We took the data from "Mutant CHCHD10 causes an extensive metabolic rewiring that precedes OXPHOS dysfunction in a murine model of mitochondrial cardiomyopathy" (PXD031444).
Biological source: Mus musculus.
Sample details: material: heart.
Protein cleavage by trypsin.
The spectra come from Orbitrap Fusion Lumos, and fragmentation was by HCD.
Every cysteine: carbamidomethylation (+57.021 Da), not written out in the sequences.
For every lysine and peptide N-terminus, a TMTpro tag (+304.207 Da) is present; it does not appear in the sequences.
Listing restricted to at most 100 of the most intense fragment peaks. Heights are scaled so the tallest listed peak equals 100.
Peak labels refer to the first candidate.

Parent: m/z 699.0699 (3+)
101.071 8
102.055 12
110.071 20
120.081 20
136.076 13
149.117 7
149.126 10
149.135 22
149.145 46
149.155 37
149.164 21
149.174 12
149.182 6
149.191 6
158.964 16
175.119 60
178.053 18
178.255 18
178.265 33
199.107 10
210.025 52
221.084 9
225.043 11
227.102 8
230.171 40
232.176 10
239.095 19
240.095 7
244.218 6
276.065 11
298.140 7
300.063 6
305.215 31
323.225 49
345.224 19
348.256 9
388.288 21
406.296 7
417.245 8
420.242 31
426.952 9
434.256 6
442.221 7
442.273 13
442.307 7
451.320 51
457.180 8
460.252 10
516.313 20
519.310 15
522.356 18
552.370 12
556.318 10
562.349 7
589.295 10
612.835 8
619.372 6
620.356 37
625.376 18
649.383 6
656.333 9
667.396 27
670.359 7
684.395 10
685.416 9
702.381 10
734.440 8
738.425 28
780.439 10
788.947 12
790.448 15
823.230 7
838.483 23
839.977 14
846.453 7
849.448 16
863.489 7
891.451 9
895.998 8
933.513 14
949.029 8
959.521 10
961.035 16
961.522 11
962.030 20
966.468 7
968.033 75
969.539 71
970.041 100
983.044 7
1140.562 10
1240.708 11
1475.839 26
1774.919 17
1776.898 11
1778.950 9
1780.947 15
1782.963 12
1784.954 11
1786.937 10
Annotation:
175.119: y1 +R
417.245: y3 +IE
516.313: y4 +V
625.376: y8^2+
1475.839: y10 +PE
738.425: y10^2+
788.947: y11^2+ +T
838.483: y12^2+ +V
420.242: b1 +D
519.310: b2 +V
620.356: b3 +T
846.453: b5 +PE
790.448: b9^2+
839.977: b10^2+ +V
961.035: b12^2+ +IE
780.439: y11-NH3^2+
102.055: E immonium
305.215: intact tag
Rank 1: DVTPEATKEVIER
Conf.: confident, 99%
Cleavages seen: 7 of 12
Protein: Gephyrin (Gphn, Q8BUV3)
Residues: 94-106
Protein's organism: Mus musculus
Residues whose order the peaks leave open: P4-E5, A6-E9, I11-E12